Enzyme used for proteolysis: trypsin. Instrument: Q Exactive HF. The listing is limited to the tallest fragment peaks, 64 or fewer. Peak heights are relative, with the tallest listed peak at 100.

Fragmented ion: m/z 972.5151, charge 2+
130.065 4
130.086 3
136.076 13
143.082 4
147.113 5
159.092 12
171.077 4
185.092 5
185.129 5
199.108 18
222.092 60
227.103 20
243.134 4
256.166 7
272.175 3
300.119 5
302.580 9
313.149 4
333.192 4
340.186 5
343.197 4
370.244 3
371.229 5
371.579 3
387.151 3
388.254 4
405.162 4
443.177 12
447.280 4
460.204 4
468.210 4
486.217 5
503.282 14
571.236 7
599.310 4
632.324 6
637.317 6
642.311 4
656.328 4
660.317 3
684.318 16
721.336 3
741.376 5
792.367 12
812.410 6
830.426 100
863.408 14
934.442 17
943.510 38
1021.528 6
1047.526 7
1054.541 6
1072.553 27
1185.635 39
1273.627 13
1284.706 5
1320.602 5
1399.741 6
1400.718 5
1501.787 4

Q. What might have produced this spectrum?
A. AALSTTDVIELPTEDQLK, probability 0.99

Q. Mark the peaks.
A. 147.113 [y1 +K] | 388.254 [y3 +QL] | 503.282 [y4 +D] | 632.324 [y5 +E] | 830.426 [y7 +PT] | 943.510 [y8 +L] | 1072.553 [y9 +E] | 1185.635 [y10 +I] | 1284.706 [y11 +V] | 1399.741 [y12 +D] | 143.082 [b2 +AA] | 256.166 [b3 +L] | 343.197 [b4 +S] | 660.317 [b7 +TTD] | 130.086 [y1-NH3] | 370.244 [y3-H2O] | 371.229 [y3-NH3] | 812.410 [y7-H2O] | 1054.541 [y9-H2O] | 642.311 [b7-H2O] | 741.376 [b8-H2O] | 185.129 [int. AL] | 199.108 [int. PT] | 243.134 [int. IE] | 340.186 [int. ELP] | 405.162 [int. STTD] | 443.177 [int. PTED] | 486.217 [int. EDQL] | 571.236 [int. PTEDQ] | 684.318 [int. PTEDQL]

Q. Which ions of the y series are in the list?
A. y1, y3, y4, y5, y7, y8, y9, y10, y11 and y12.

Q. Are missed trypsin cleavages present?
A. Count: 0.

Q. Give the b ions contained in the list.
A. b2, b3, b4 and b7.